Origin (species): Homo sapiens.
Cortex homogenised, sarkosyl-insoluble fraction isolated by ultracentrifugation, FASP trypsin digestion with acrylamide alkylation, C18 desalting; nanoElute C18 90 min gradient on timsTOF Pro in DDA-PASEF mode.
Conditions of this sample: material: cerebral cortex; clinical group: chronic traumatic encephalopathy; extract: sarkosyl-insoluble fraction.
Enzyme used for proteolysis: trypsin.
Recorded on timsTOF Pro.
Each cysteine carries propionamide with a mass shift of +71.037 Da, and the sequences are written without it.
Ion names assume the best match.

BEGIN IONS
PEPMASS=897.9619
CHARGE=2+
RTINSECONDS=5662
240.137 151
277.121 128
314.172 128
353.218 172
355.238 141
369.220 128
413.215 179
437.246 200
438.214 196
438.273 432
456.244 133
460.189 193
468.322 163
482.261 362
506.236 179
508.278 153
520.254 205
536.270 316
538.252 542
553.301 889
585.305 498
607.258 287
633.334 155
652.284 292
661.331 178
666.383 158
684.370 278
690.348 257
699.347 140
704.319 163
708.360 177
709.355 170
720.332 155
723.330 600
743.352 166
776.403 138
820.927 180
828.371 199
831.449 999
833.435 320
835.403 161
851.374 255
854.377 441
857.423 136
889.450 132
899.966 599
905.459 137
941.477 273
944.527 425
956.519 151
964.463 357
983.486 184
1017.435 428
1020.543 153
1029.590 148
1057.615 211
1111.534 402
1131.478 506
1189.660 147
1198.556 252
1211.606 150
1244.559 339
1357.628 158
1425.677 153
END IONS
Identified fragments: b4-NH3+ (437.246); y4+ (538.252); b5+ (585.305); b6+ (684.370); y6-H2O+ (690.348); y6+ (708.360); p-NH3++ (889.450); y8+ (983.486); y9+ (1111.534)
Best candidate: [Formyl]-ALLQMVQQFAVDFEK
Confidence: speculative
Observed mass: 1793.909 Da